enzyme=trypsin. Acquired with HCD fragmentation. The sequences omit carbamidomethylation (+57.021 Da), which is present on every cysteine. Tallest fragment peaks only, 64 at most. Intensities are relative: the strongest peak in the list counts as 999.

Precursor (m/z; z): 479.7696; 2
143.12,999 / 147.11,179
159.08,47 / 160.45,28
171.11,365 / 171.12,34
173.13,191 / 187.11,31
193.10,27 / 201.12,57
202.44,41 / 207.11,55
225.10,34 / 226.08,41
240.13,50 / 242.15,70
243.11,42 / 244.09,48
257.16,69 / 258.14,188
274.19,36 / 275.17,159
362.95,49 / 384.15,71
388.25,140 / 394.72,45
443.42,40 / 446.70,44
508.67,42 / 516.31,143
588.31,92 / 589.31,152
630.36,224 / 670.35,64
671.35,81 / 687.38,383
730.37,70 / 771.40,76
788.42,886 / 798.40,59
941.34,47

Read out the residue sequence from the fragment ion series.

Precursor m/z 479.7696, charge 2+, neutral mass 957.525 Da.

y ions in order from the C-terminus, measured from water plus a proton (19.018):
y1 147.11: +128.09 = K
y2 275.17: +128.06 = Q
y3 388.25: +113.08 = L/I
y 516.31: +128.06 = perhaps Q, or A + G (order unknown)
y 630.36: +114.05 = N
y 687.38: +57.02 = G
y 788.42: +101.04 = T
From the end of the y ladder to the whole peptide (MH+): 170.11 = perhaps A + V, or G + L/I (order unknown)

Partial sequence: (170.11 Da)TGN(128.06 Da)LQK. Each L may be isoleucine.

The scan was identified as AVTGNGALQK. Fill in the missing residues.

AV accounts for the 170.11 gap (calc. 170.106).
GA accounts for the 128.06 gap (calc. 128.059).
Calculated mass 957.524 Da; observed 957.525 Da.

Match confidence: secure
Annotation: 143.12 is a_2; 147.11 is y_1; 159.08 is internal TG; 171.11 is b_2; 173.13 is internal VT-CO; 201.12 is internal VT; 242.15 is internal LQ; 243.11 is internal NGA; 257.16 is y_2-H2O; 258.14 is y_2-NH3; 275.17 is y_2; 388.25 is y_3; 394.72 is y_8++; 516.31 is y_5; 630.36 is y_6; 670.35 is y_7-NH3; 687.38 is y_7; 771.40 is y_8-NH3; 788.42 is y_8